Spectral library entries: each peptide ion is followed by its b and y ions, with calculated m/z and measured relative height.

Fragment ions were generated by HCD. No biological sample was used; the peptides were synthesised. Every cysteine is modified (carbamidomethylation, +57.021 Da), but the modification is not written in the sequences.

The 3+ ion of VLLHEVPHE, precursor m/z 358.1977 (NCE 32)
[148.060,9%] = y1
[285.119,44%] = y2
[374.175,100%] = y6^2
[382.172,100%] = y3
[430.717,17%] = y7^2
[481.241,10%] = y4
[610.283,18%] = y5
[747.342,16%] = y6

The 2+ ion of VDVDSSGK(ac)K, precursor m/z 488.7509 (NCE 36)
[147.113,12%] = y1
[215.103,85%] = b2
[314.171,3%] = b3
[317.218,33%] = y2
[374.240,41%] = y3
[429.198,2%] = b4
[461.272,35%] = y4
[548.304,100%] = y5
[663.331,86%] = y6
[762.399,57%] = y7
[877.426,57%] = y8

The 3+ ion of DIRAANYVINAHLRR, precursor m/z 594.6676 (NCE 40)
[175.119,100%] = y1
[222.656,2%] = y3^2
[229.118,10%] = b2
[291.185,12%] = y4^2
[321.172,4%] = b6^2
[326.704,11%] = y5^2
[331.220,3%] = y2
[383.725,11%] = y6^2
[385.219,10%] = b3
[402.704,8%] = b7^2
[440.267,11%] = y7^2
[444.304,8%] = y3
[452.238,2%] = b8^2
[456.257,3%] = b4
[489.801,6%] = y8^2
[527.294,14%] = b5
[571.333,7%] = y9^2
[581.363,9%] = y4
[601.320,3%] = b11^2
[628.355,10%] = y10^2
[641.337,85%] = b6
[652.400,6%] = y5
[663.873,15%] = y11^2
[669.849,2%] = b12^2
[699.392,34%] = y12^2
[766.443,11%] = y6
[804.400,55%] = b7
[879.527,7%] = y7
[903.468,23%] = b8
[978.596,2%] = y8
[1016.552,5%] = b9
[1130.595,4%] = b10
[1201.632,3%] = b11

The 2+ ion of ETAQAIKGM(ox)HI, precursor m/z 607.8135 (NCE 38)
[132.102,6%] = y1
[231.098,38%] = b2
[269.161,100%] = y2
[302.135,11%] = b3
[393.221,5%] = y7^2
[416.196,8%] = y3
[430.193,11%] = b4
[473.218,46%] = y4
[492.768,10%] = y9^2
[501.230,14%] = b5
[543.292,4%] = y10^2
[601.313,48%] = y5
[614.314,5%] = b6
[714.397,30%] = y6
[785.434,46%] = y7
[799.431,6%] = b8
[913.492,7%] = y8
[946.466,5%] = b9
[984.530,10%] = y9

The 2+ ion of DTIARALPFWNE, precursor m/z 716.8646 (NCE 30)
[148.060,5%] = y1
[217.082,4%] = b2
[262.103,28%] = y2
[419.743,7%] = b8^2
[448.183,12%] = y3
[557.304,4%] = b5
[586.317,4%] = b10^2
[628.341,9%] = b6
[643.338,4%] = b11^2
[692.304,30%] = y5
[741.425,100%] = b7
[838.478,3%] = b8
[985.547,56%] = b9
[1103.563,3%] = y9
[1171.626,29%] = b10

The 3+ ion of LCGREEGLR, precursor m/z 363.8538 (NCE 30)
[175.119,14%] = y1
[345.224,9%] = y3
[408.720,32%] = y7^2
[474.267,5%] = y4
[488.735,100%] = y8^2
[603.310,7%] = y5
[802.351,4%] = b7

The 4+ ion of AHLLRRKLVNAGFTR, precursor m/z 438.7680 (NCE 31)
[175.119,50%] = y1
[209.103,21%] = b2
[212.121,7%] = y3^2
[276.167,50%] = y2
[401.260,29%] = b10^3
[423.235,57%] = y3
[424.939,21%] = b11^3
[443.946,14%] = b12^3
[480.257,100%] = y4
[515.323,36%] = y13^3
[544.364,14%] = b9^2
[551.294,29%] = y5
[561.009,50%] = y14^3
[601.386,57%] = b10^2
[665.415,14%] = b12^2